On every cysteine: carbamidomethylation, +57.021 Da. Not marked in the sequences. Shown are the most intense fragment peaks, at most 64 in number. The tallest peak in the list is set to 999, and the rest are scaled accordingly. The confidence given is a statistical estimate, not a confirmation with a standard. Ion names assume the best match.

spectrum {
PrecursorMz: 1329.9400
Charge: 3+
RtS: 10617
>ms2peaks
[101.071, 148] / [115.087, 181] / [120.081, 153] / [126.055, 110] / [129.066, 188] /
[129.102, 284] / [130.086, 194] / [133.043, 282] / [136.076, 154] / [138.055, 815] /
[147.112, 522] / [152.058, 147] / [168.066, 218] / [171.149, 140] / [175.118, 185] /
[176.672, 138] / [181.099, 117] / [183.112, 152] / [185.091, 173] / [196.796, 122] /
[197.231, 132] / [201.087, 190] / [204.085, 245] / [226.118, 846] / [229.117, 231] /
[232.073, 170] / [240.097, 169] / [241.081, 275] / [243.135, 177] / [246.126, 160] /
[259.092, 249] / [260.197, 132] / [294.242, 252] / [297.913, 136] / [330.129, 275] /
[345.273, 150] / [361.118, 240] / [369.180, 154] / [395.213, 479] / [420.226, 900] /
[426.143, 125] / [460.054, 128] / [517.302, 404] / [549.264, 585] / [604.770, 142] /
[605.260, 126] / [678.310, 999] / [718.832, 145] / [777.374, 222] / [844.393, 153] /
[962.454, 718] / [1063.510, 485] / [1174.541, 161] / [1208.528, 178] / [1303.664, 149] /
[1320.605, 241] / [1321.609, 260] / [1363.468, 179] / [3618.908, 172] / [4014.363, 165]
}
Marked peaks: 101.071 immonium Q | 129.102 y(1)-18 | 130.086 y(1)-17 | 133.043 immonium C(cam) | 147.112 y(1) | 229.117 b(2) | 260.197 y(2) | 330.129 AEE internal | 361.118 CAE internal | 420.226 y(3) | 549.264 y(4) | 678.310 y(5) | 718.832 b(12)^2+ | 777.374 y(6) | 962.454 y(8) | 1063.510 y(9) | 1174.541 y(10)-17 | 1320.605 y(11) | 1321.609 y(11) iso1
Call: LDPQLQLHCSDEISSLCAEEAAAQEQTGQVEECLK as its M+1 isotope
Confidence: probable
Other possibilities: none
Mods: only the fixed ones
Chemical formula: C163H264N46O64S3
Matched intensity: 45%
Protein match: Golgi apparatus protein 1 (GLG1, Q92896)
Protein positions: 1001-1035
Taxon: Homo sapiens
Measured neutral mass: 3986.798 Da (M+1 peak)

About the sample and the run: The sample was sourced from Homo sapiens. Peptides were generated by digestion with trypsin. Tandem mass spectra were obtained by HCD.